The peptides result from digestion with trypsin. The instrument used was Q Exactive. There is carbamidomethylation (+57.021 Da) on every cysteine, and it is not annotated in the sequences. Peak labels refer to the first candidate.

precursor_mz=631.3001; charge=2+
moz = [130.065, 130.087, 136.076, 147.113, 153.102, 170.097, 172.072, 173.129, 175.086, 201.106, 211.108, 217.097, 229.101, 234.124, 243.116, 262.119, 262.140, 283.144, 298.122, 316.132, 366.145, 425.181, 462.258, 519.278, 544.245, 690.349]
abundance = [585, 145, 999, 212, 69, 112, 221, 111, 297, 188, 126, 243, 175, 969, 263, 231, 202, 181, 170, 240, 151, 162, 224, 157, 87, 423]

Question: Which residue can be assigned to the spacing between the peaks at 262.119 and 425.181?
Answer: Difference 163.062, in line with tyrosine (Y) (residue mass 163.063).

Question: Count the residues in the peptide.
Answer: It has 10 residues.

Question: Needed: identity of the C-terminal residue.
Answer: Lysine, K.

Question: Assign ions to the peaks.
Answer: 130.087 y1-NH3 | 136.076 imm. Y | 147.113 y1 | 201.106 internal PM-CO | 229.101 internal PM | 234.124 a2 | 262.119 b2 | 262.140 y2 | 298.122 internal PMS-H2O | 316.132 internal PMS | 425.181 b3 | 462.258 y4 | 544.245 internal PMSID | 690.349 y6

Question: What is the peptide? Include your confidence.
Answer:
1) NFYFPMSIDK, firm, 99%

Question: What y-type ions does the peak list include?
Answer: y1, y2, y4 and y6.

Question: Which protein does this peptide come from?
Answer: Coagulation factor XIII B chain (F13B, A0A9L0S2P1), residues 98 to 107.